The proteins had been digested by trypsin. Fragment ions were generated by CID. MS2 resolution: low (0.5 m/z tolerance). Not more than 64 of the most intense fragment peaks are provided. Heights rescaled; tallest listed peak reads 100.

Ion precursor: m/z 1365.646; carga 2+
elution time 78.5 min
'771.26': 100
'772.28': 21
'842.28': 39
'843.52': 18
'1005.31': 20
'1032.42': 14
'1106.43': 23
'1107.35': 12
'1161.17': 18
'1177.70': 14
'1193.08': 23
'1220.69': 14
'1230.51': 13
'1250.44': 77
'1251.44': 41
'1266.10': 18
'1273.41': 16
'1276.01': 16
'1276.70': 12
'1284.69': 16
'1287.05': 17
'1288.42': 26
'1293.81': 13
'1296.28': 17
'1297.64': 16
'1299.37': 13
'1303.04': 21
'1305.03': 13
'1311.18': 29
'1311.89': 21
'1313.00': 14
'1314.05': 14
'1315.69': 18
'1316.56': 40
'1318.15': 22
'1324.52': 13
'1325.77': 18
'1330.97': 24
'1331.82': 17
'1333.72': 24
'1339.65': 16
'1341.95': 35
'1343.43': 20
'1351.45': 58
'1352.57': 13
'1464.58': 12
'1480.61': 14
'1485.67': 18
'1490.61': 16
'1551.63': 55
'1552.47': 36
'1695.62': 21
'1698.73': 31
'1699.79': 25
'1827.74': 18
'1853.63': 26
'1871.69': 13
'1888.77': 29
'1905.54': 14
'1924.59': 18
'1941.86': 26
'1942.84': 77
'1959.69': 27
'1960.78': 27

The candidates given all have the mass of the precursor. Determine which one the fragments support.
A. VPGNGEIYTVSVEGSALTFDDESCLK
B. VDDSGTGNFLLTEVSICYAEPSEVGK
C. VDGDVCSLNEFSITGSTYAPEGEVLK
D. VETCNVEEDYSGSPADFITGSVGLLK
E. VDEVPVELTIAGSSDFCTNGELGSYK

Answer: C
The counts of b and y ions that match are 2 for A, 2 for B, 18 for C, 4 for D and 3 for E.

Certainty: near certain, 99%
Peaks accounted for:
- y7, 771.26
- y8, 842.28
- y9, 1005.31
- y10, 1106.43
- y12, 1250.44
- y13, 1351.45
- y14, 1464.58
- y15, 1551.63
- y16, 1698.73
- y17, 1827.74
- y18, 1941.86
- y25^2, 1316.56
- b10, 1032.42
- b14, 1480.61
- b18, 1888.77
- b19, 1959.69
- b18-NH3, 1871.69
- y7 iso1, 772.28
- y10 iso1, 1107.35
- y12 iso1, 1251.44
- y13 iso1, 1352.57
- y15 iso1, 1552.47
- y16 iso1, 1699.79
- b19 iso1, 1960.78